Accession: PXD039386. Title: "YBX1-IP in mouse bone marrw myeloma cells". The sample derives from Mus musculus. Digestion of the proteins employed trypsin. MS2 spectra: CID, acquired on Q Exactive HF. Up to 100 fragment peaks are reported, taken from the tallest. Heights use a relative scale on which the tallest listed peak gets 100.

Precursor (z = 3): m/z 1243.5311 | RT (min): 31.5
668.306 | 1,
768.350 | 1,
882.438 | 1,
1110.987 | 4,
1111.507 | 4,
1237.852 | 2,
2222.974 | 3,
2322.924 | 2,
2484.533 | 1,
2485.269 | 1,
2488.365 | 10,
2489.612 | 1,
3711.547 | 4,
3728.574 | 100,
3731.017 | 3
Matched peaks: y6 768.350, y19++ 1110.987, b20 2322.924, precursor-NH3+++ 1237.852, precursor 3728.574
Possible sequences:
1. GDIC[+57.0215]KDDFDNDNVPDIDDVC[+57.0215]PENNAITETDFR | 0.60
Neutral mass: 3727.571 Da